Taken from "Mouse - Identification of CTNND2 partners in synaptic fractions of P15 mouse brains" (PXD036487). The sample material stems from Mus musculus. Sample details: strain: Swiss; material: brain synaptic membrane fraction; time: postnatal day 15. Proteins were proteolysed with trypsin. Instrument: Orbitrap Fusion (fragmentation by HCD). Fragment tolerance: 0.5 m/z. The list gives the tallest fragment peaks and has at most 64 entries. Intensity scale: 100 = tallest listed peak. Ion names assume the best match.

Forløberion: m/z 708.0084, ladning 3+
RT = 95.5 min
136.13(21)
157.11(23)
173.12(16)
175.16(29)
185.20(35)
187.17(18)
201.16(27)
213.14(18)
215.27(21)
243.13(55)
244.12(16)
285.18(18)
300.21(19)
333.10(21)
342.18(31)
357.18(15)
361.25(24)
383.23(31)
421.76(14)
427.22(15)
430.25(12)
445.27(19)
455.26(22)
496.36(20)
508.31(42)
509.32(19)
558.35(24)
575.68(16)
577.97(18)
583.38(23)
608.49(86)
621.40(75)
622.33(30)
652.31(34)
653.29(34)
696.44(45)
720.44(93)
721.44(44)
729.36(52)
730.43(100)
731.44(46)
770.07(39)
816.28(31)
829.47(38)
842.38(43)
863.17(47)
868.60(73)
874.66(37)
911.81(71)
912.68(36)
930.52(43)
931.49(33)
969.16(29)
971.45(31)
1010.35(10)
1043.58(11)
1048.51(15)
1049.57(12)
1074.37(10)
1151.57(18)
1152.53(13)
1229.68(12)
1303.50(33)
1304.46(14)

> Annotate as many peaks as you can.
157.11 (y1-H2O); 175.16 (y1); 285.18 (b2); 361.25 (y2); 421.76 (b7^2+); 508.31 (y3); 509.32 (y3 iso1); 621.40 (y4); 622.33 (y4 iso1); 652.31 (b11^2+); 720.44 (y5); 721.44 (y5 iso1); 729.36 (b6); 842.38 (b7); 863.17 (y14^2+); 971.45 (b8); 1048.51 (y8); 1049.57 (y8 iso1); 1074.37 (b9); 1151.57 (y9); 1152.53 (y9 iso1); 1303.50 (b11); 1304.46 (b11 iso1)

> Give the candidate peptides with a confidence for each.
HFIDSELECNDVVLFWR (99%)

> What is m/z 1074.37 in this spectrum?
The annotation at m/z 1074.37 is b9, which stands for the first 9 residues (HFIDSELEC), charge 1+.